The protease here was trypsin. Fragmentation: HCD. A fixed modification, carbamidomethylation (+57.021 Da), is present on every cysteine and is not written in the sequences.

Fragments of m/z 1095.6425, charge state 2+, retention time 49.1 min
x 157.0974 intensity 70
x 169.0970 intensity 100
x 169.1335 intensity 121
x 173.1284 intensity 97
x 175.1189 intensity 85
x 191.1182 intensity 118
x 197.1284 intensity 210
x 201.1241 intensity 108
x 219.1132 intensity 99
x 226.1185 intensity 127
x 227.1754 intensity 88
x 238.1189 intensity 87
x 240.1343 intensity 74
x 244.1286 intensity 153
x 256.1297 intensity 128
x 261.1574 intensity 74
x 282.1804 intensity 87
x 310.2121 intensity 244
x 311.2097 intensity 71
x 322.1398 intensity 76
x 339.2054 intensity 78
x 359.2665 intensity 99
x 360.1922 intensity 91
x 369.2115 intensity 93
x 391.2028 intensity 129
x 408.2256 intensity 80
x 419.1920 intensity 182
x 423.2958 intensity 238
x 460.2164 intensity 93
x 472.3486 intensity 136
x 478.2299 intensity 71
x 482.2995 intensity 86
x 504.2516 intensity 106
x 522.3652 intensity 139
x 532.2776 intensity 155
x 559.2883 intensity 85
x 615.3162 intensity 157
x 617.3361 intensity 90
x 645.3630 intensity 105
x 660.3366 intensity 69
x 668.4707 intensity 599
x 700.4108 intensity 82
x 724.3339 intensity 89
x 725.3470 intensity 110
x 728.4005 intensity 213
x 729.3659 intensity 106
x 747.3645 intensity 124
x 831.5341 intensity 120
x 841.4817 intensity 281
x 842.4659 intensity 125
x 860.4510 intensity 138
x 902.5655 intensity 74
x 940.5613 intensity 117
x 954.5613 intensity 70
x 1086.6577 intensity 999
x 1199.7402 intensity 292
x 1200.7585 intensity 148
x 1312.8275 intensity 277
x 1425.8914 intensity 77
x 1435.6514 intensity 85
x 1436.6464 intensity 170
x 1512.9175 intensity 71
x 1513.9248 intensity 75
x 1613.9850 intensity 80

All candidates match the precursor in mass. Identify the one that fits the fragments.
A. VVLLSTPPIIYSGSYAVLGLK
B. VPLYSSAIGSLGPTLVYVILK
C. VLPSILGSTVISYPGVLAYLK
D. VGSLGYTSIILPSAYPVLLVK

D, VGSLGYTSIILPSAYPVLLVK. b and y ions matched: 0 for A, 3 for B, 1 for C and 12 for D.

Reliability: 0.99
Ion assignments:
* 157.0974 = b2
* 169.1335 = PV-CO internal
* 173.1284 = SL-CO internal
* 197.1284 = PV internal
* 201.1241 = SL internal
* 226.1185 = b3-H2O
* 227.1754 = II internal
* 238.1189 = PSA-H2O internal
* 244.1286 = b3
* 256.1297 = PSA internal
* 310.2121 = PVL internal
* 322.1398 = GYT internal
* 339.2054 = b4-H2O
* 359.2665 = y3
* 360.1922 = YPV internal
* 369.2115 = LPSA internal
* 419.1920 = PSAY internal
* 423.2958 = PVLL internal
* 472.3486 = y4
* 522.3652 = PVLLV internal
* 559.2883 = b6-H2O
* 615.3162 = PSAYPV internal
* 660.3366 = b7-H2O
* 668.4707 = y6
* 747.3645 = b8-H2O
* 831.5341 = y7
* 860.4510 = b9-H2O
* 902.5655 = y8
* 1086.6577 = y10
* 1199.7402 = y11
* 1312.8275 = y12
* 1425.8914 = y13
* 1613.9850 = y15